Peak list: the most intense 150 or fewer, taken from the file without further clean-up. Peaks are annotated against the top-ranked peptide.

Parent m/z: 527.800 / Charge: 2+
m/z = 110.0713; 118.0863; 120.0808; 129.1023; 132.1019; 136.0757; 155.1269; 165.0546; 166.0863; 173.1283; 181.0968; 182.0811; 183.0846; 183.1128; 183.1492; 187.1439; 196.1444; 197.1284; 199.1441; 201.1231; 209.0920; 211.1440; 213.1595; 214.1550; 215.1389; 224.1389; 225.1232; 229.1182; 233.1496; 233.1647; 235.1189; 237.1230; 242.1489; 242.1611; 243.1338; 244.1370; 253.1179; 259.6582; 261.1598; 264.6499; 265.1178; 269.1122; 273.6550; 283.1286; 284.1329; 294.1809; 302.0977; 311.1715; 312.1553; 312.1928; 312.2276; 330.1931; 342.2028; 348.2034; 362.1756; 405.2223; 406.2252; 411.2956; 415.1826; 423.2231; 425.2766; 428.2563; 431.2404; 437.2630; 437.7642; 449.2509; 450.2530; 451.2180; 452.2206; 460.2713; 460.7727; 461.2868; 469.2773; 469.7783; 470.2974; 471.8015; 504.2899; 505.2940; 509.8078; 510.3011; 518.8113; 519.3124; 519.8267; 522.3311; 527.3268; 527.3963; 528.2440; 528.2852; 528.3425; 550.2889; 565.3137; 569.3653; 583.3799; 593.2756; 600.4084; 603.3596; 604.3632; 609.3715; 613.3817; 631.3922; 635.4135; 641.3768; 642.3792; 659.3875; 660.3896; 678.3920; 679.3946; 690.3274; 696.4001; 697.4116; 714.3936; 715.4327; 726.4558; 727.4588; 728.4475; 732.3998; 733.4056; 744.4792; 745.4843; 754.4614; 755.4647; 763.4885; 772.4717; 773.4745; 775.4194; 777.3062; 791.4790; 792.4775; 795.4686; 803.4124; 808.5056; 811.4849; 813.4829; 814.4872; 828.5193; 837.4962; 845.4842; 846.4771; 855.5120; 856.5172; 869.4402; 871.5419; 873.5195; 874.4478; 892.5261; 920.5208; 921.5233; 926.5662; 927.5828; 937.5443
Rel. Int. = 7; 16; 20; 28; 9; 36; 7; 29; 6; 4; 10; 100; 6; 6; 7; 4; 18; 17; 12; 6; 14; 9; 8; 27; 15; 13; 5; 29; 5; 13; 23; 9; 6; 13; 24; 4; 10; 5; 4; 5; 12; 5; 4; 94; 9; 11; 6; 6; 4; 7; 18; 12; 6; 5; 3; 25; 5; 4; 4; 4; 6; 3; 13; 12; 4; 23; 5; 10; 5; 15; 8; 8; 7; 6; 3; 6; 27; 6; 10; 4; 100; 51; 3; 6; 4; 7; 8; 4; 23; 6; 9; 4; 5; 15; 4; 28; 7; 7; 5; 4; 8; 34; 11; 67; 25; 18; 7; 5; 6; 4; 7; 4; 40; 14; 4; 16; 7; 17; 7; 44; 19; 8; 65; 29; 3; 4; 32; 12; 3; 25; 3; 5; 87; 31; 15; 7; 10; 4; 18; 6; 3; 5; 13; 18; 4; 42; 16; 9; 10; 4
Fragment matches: 110.0713 immonium H, 136.0757 immonium Y, 182.0811 y1, 183.0846 y1 13C, 235.1189 b2, 264.6499 b5-H2O++, 265.1178 y2-H2O, 273.6550 b5++, 283.1286 y2, 284.1329 y2 13C, 294.1809 int. PLT-H2O, 312.1928 int. PLT, 348.2034 b3, 425.2766 int. LTPL, 428.2563 b8-H2O++, 431.2404 b4-H2O, 437.2630 b8++, 437.7642 b8++ 13C, 449.2509 b4, 450.2530 b4 13C, 522.3311 int. PLTPL, 631.3922 a6, 635.4135 int. PLTPLI, 641.3768 b6-H2O, 642.3792 b6-H2O 13C, 659.3875 b6, 660.3896 b6 13C, 744.4792 a7, 745.4843 a7 13C, 754.4614 b7-H2O, 755.4647 b7-H2O 13C, 772.4717 b7, 773.4745 b7 13C, 855.5120 b8-H2O, 856.5172 b8-H2O 13C, 873.5195 b8
Peptide candidates:
1) HPLTPLITY 99%
Modified residues: none | Formula: C51H79N11O13 | Intensity explained: 35% | Bonds covered: 7 of 8 | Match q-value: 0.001 | Observed mass: 1053.585 Da | Order not shown by the fragments: H1-P2
Probable second peptide in the scan: KVLDLKINL, charge 2, m/z 528.35; its peaks: 132.1019 y1, 569.3653 b5, 600.4084 y5, 715.4327 y6, 828.5193 y7, 927.5828 y8

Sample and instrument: The sample was taken from Homo sapiens. Conditions of this sample: extract: HLA-I bound peptides (immunoprecipitation). No digest: the peptides were measured without adding a protease. MS/MS on Orbitrap Fusion Lumos, fragmentation by HCD.